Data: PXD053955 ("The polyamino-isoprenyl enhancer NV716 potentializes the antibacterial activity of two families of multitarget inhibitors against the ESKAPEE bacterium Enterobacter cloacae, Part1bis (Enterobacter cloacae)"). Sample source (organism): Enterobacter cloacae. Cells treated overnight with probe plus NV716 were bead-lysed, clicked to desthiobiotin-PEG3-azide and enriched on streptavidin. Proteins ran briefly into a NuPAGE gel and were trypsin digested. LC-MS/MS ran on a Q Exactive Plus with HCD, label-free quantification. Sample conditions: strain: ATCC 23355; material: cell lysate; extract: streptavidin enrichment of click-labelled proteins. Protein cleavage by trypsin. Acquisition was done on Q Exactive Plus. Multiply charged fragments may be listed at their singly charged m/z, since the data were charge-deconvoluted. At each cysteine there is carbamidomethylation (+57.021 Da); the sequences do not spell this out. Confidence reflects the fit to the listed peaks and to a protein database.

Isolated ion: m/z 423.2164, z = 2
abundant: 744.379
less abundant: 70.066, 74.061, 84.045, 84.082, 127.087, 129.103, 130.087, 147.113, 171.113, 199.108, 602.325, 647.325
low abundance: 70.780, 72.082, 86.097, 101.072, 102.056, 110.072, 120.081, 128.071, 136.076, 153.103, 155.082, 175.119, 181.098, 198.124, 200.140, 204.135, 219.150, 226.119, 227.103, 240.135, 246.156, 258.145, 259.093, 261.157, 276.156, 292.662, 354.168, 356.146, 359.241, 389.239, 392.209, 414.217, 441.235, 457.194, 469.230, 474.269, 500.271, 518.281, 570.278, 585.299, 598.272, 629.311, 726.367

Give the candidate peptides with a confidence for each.
TPEEIEK
Chance of being right: 0.99

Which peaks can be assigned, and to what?
70.066 (immonium P) | 74.061 (a(1)) | 84.045 (immonium E-18) | 84.082 (immonium K-17) | 86.097 (immonium L/I) | 102.056 (immonium E) | 129.103 (y(1)-18) | 130.087 (y(1)-17) | 147.113 (y(1)) | 171.113 (a(2)) | 181.098 (b(2)-18) | 199.108 (b(2)) | 227.103 (PE internal) | 258.145 (y(2)-18) | 259.093 (EE internal) | 276.156 (y(2)) | 356.146 (PEE internal) | 389.239 (y(3)) | 457.194 (b(4)) | 469.230 (PEEI internal) | 500.271 (y(4)-18) | 518.281 (y(4)) | 570.278 (b(5)) | 598.272 (PEEIE internal) | 629.311 (y(5)-18) | 647.325 (y(5)) | 726.367 (y(6)-18) | 744.379 (y(6))

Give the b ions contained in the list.
b2, b4 and b5.

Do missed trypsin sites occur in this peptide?
Missed cleavages: none.